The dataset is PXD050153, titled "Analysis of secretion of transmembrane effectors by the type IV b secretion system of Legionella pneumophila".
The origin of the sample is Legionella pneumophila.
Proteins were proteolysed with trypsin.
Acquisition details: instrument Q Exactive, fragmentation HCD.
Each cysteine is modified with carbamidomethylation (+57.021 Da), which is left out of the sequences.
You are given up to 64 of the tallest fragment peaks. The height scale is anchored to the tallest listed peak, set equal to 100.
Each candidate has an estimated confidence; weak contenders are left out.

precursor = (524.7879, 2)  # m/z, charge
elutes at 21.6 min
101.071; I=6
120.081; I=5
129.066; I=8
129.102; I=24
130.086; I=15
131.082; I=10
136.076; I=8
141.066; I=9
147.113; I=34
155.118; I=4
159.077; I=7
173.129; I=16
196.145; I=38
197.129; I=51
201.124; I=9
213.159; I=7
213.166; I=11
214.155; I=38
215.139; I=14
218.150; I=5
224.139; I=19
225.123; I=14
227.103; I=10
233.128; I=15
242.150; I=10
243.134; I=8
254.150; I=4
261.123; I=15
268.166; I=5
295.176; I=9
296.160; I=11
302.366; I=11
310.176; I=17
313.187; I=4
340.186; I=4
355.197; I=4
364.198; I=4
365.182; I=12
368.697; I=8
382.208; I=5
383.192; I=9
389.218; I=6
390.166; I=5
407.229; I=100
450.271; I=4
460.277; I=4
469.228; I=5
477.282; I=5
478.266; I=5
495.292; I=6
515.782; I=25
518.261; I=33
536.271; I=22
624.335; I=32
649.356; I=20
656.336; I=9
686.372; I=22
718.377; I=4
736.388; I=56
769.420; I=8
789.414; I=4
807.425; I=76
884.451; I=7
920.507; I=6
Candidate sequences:
* QLASIEPYK, probability 99%
Modifications: none; Formula: C48H77N11O15; Theoretical neutral mass: 1047.5601 Da; Error: +1.1 ppm; Explained intensity: 77%; Measured neutral mass: 1047.561 Da; Order not shown by the fragments: none
Annotated peaks:
101.071; I=6 (a1)
120.081; I=5 (?)
129.066; I=8 (?)
129.102; I=24 (y1-H2O)
130.086; I=15 (y1-NH3)
131.082; I=10 (int(AS-CO))
136.076; I=8 (Imm-Y)
141.066; I=9 (int(AS-H2O))
147.113; I=34 (y1)
155.118; I=4 (?)
159.077; I=7 (int(AS))
173.129; I=16 (int(SI-CO))
196.145; I=38 (?)
197.129; I=51 (?)
201.124; I=9 (int(SI))
213.159; I=7 (?)
213.166; I=11 (?)
214.155; I=38 (a2)
215.139; I=14 (int(IE-CO))
218.150; I=5 (?)
224.139; I=19 (b2-H2O)
225.123; I=14 (b2-NH3)
227.103; I=10 (int(EP))
233.128; I=15 (int(PY-CO))
242.150; I=10 (b2)
243.134; I=8 (int(IE))
254.150; I=4 (?)
261.123; I=15 (int(PY))
268.166; I=5 (?)
295.176; I=9 (b3-H2O)
296.160; I=11 (b3-NH3)
302.366; I=11 (?)
310.176; I=17 (y2)
313.187; I=4 (b3)
340.186; I=4 (int(IEP))
355.197; I=4 (?)
364.198; I=4 (?)
365.182; I=12 (?)
368.697; I=8 (y6^2+)
382.208; I=5 (b4-H2O)
383.192; I=9 (b4-NH3)
389.218; I=6 (y3-H2O)
390.166; I=5 (int(EPY))
407.229; I=100 (y3)
450.271; I=4 (?)
460.277; I=4 (?)
469.228; I=5 (?)
477.282; I=5 (?)
478.266; I=5 (?)
495.292; I=6 (b5-H2O)
515.782; I=25 (precursor-H2O^2+)
518.261; I=33 (y4-H2O)
536.271; I=22 (y4)
624.335; I=32 (b6-H2O)
649.356; I=20 (y5)
656.336; I=9 (?)
686.372; I=22 (?)
718.377; I=4 (y6-H2O)
736.388; I=56 (y6)
769.420; I=8 (?)
789.414; I=4 (y7-H2O)
807.425; I=76 (y7)
884.451; I=7 (b8-H2O)
920.507; I=6 (y8)